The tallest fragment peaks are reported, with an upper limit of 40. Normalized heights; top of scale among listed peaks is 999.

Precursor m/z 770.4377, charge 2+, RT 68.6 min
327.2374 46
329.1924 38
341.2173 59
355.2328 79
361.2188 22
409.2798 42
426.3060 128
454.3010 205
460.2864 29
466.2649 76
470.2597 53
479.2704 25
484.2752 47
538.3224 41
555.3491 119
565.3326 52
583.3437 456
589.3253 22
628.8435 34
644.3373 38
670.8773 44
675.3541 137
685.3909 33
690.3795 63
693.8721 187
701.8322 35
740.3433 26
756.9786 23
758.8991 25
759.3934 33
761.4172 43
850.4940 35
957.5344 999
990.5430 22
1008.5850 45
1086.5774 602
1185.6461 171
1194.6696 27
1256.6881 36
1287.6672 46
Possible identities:
- LGLAVEPVATQ[Deamidated]VVSR [0.99]
PTMs: deamidation on Q11
Calculated mass: 1538.8668 Da
Precursor mass error: -3.9 ppm
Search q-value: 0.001
Measured neutral mass: 1538.861 Da
What each peak is: y3+ +VSR 361.22; y4+ +V 460.29; y5+ +Q[Deamidated] 589.33; y6+ +T 690.38; y7+ +A 761.42; y9+ +PV 957.53; y9++ 479.27; y10+ +E 1086.58; y11+ +V 1185.65; y12+ +A 1256.69; y12++ 628.84; y13++ +L 685.39; b4+ 355.23; b5+ +V 454.30; b6+ +E 583.34; b9+ +PVA 850.49; b6-H2O+ 565.33; a4+ 327.24; a5+ 426.31; a6+ 555.35; int(GLAV) 341.22

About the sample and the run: Peptides were generated by digestion with trypsin. The instrument was LTQ Orbitrap Velos, and the fragmentation method was CID.